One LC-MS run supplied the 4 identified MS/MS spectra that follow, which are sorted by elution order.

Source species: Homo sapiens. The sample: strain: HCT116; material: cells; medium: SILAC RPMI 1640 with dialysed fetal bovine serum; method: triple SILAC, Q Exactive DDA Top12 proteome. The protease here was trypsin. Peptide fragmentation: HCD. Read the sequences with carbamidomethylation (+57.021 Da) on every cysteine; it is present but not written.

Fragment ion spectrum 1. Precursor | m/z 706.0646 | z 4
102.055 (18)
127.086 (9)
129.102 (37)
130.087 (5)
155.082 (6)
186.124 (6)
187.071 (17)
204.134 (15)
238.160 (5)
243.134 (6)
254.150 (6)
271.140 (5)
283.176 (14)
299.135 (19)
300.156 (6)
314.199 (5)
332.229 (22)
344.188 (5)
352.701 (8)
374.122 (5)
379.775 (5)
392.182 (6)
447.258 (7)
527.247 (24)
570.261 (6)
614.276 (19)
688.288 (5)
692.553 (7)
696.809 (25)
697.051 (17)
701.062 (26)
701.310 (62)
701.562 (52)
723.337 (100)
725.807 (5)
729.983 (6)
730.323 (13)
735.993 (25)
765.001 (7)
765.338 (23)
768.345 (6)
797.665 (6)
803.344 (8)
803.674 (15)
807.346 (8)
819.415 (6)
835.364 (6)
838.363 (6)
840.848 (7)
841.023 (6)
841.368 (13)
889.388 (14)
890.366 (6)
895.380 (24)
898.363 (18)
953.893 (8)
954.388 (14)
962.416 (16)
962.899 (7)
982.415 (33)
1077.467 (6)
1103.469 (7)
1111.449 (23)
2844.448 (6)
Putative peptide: [Acetyl]-NGSLDSPGKQDTEEDEEEDEKDKGK - 0.90
Annotated peaks:
102.06,imm E
129.10,y1-H2O
130.09,y1-NH3
186.12,y2-H2O
204.13,y2
283.18,internal-PGK
332.23,y3
344.19,y6-NH3++
352.70,y6++
447.26,y4
701.56,precursor-H2O++++
725.81,y12++
735.99,y19+++
765.00,y20+++
803.34,y21+++
803.67,y21+++ isotope
819.42,y7
840.85,y14++
841.02,y22+++
898.36,y15++
953.89,y16-NH3++
954.39,y16-NH3++ isotope
962.42,y16++
1103.47,y19++

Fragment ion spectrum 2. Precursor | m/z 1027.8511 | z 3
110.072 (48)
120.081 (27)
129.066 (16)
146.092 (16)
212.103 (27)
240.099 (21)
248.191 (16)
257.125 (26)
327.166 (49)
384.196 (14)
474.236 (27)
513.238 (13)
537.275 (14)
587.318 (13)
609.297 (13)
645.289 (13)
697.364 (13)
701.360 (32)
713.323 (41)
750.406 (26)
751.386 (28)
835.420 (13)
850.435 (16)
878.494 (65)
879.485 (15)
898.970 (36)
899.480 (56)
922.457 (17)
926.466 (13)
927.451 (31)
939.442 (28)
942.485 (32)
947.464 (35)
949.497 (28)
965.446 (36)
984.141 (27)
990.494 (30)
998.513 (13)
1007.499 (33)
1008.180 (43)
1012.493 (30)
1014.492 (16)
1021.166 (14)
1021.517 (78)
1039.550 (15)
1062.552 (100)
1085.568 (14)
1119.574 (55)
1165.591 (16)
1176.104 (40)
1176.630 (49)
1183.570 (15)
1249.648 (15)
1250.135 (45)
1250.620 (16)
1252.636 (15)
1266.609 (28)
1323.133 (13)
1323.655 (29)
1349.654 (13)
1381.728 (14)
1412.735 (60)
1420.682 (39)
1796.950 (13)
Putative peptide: QQPTQFINPETPGYVGFANLPNQVHRK isolated at M+1 - 0.85 / something else - 0.15
Annotated peaks:
110.07,imm H
120.08,imm F
212.10,internal-NP
240.10,b2-NH3
257.13,b2
327.17,internal-QPT
474.24,internal-PTQF
587.32,internal-PTQFI
645.29,internal-PETPGY
701.36,internal-PTQFIN
713.32,b6-NH3
878.49,y7
898.97,y16++
899.48,y16++ isotope
949.50,y17++
1021.52,precursor-H2O+++
1062.55,y19++
1119.57,y20++
1176.10,y21++
1183.57,b10
1249.65,y22++
1266.61,b11-H2O
1412.74,y25++
1420.68,b13-H2O
1796.95,y16

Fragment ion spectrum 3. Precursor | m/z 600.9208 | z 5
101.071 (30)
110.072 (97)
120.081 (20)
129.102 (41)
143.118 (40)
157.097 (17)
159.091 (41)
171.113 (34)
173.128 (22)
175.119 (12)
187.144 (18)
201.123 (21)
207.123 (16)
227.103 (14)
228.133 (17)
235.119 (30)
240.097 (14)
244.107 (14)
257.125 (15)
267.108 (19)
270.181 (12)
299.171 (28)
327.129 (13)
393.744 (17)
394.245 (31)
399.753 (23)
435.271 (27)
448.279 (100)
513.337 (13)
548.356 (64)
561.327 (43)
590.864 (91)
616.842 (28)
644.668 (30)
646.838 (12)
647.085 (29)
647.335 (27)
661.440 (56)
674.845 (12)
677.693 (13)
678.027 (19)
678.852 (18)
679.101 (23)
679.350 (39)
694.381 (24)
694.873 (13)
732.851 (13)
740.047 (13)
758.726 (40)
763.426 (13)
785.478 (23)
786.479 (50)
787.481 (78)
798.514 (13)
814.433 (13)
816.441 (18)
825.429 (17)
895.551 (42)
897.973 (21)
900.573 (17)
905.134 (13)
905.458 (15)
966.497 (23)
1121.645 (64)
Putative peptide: LGVQQSLGWVHYMIHEPEPHILLFR isolated at M+1 - 0.90
Annotated peaks:
101.07,imm Q
110.07,imm H
120.08,imm F
129.10,internal-GV-CO
143.12,a2
157.10,internal-GV
159.09,imm W
171.11,b2
173.13,internal-SL-CO
175.12,y1
201.12,internal-SL
207.12,internal-PH-CO
227.10,internal-EP
228.13,internal-VQ
235.12,internal-PH
244.11,internal-GW
257.13,internal-QQ
267.11,internal-HE
270.18,b3
399.75,y6++
435.27,y3
448.28,y7++
548.36,y4
561.33,y9++
616.84,y10-H2O++
644.67,y15+++
661.44,y5
677.69,y16+++
678.03,y16+++ isotope
694.38,y11++
758.73,y18+++
816.44,y13++
825.43,y20+++
895.55,y7
897.97,y14++
966.50,y15++
1121.65,y9

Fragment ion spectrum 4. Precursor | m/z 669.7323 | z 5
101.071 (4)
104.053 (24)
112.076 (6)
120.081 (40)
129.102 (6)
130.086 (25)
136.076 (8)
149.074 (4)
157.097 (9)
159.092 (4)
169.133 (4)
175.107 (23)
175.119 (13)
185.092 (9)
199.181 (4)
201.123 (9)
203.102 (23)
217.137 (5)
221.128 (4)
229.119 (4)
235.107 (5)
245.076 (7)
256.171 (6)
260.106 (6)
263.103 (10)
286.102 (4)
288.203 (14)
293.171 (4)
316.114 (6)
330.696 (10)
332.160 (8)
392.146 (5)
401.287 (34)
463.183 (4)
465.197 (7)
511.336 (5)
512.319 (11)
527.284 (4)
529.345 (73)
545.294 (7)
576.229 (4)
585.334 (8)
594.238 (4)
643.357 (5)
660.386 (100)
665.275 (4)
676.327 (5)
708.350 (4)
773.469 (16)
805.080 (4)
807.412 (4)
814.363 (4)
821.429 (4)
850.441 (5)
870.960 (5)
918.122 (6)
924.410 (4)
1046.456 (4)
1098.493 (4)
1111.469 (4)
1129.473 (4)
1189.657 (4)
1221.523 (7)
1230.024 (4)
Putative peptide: TTFDEAMADLHTLSEDSYKDSTLIMQLLR - 0.90
Annotated peaks:
101.07,imm Q
104.05,imm M
120.08,imm F
136.08,imm Y
175.11,a2
175.12,y1
185.09,b2-H2O
201.12,internal-LS
203.10,b2
229.12,internal-DL
235.11,internal-FD-CO
245.08,internal-DE
260.11,internal-MQ
263.10,internal-FD
288.20,y2
316.11,internal-DEA
330.70,y5++
332.16,b3-H2O
392.15,internal-FDE
401.29,y3
463.18,internal-FDEA
465.20,b4
511.34,y4-H2O
512.32,y4-NH3
529.35,y4
576.23,b5-H2O
594.24,b5
643.36,y5-NH3
660.39,y5
665.28,b6
773.47,y6
850.44,y22+++
1189.66,y10
1221.52,b22-NH3++
1230.02,b22++